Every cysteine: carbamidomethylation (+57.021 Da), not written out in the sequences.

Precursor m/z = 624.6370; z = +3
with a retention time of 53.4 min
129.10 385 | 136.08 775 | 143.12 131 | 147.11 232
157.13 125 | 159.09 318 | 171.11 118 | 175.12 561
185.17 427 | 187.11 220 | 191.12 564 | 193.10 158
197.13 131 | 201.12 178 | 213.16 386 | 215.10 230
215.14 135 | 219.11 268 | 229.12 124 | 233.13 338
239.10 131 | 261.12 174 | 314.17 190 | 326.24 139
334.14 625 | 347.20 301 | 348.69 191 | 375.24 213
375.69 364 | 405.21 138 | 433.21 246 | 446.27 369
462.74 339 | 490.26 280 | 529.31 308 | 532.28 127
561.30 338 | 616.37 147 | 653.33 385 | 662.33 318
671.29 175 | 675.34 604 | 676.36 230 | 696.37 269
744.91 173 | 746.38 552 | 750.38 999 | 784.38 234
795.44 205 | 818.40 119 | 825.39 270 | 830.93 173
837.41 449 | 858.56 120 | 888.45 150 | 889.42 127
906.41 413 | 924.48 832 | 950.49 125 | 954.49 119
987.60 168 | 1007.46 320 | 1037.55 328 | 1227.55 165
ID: AFDVVLGYTCANDVTAR [0.99]
PTMs: only the fixed ones
Monoisotopic mass: 1870.8883 Da
Matched intensity: 36%
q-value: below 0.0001
Source protein: 2-hydroxyhepta-2,4-diene-1,7-dioate isomerase (FRAAL5836, Q0RDK1)
Taxon: Frankia alni
Precursor neutral mass: 1870.889 Da
Annotation: {"175.12": "y1", "347.20": "y3", "446.27": "y4", "561.30": "y5", "675.34": "y6", "746.38": "y7", "906.41": "y8", "1007.46": "y9", "1227.55": "y11", "219.11": "b2", "334.14": "b3", "433.21": "b4", "532.28": "b5", "191.12": "a2", "405.21": "a4", "314.17": "int(DVV)", "136.08": "Y immonium"}

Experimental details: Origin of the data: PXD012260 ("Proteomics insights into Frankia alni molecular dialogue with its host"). Source species: Frankia alni ACN14a. Experimental condition: strain: ACN14a. The protein sample was treated with trypsin for digestion. The mass spectrometer was Q Exactive.